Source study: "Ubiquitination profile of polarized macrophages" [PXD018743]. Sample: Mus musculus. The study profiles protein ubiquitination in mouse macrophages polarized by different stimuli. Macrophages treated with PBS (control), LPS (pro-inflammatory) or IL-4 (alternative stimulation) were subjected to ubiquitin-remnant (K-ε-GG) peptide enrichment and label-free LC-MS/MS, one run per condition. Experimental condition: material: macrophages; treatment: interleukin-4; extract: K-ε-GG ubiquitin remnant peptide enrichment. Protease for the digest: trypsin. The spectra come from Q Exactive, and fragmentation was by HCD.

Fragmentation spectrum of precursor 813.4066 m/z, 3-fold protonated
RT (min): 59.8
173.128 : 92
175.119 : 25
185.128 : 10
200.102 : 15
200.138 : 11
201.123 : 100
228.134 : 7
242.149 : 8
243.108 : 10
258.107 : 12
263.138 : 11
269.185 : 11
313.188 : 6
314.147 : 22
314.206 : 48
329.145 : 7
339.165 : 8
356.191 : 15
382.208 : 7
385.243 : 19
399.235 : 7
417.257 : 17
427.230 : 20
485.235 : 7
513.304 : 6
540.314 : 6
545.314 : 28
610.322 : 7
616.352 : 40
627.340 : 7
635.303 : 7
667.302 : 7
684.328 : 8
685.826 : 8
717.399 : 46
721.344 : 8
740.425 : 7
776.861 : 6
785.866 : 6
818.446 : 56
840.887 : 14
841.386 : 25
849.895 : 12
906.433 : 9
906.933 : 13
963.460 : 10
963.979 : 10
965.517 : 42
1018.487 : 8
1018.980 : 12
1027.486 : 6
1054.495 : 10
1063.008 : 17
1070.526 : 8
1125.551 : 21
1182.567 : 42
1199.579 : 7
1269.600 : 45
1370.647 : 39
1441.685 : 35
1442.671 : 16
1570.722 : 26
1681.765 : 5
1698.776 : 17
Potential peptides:
#1 SLIAQNIQEATSGC(+57.02)FTTAQK(+114.04)R	0.99
Formula: C101H168N32O36S; Error: -1.6 ppm; Share of listed intensity explained: 91%; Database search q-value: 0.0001; Protein: Regulator of G-protein signaling 2 (Rgs2, O08849); Residues: 156-176; Observed mass: 2437.198 Da
Peak assignments:
y1: 175.119
y2: 417.257
y3: 545.314
y4: 616.352
y5: 717.399
y6: 818.446
y7: 965.517
y8: 1125.551
y9: 1182.567
y10: 1269.600
y10^2: 635.303
y11: 1370.647
y11^2: 685.826
y12: 1441.685
y12^2: 721.344
y13: 1570.722
y13^2: 785.866
y14: 1698.776
y14^2: 849.895
y15^2: 906.433
y16^2: 963.460
y17^2: 1027.486
y18^2: 1063.008
b2: 201.123
b3: 314.206
b4: 385.243
b5: 513.304
b6: 627.340
b7: 740.425
y13-H2O^2: 776.861
y14-NH3: 1681.765
y14-H2O^2: 840.887
y14-NH3^2: 841.386
y17-H2O^2: 1018.487
y17-NH3^2: 1018.980
y18-NH3^2: 1054.495
b6-NH3: 610.322
a2: 173.128
internal IA: 185.128
internal AQ: 200.102
internal NI-CO: 200.138
internal NI: 228.134
internal IQ: 242.149
internal QN: 243.108
internal QE: 258.107
internal IAQ: 313.188
internal AQN: 314.147
internal QEA: 329.145
internal QNI: 356.191
internal IAQN: 427.230
internal NIQE: 485.235
y15^2 M+1: 906.933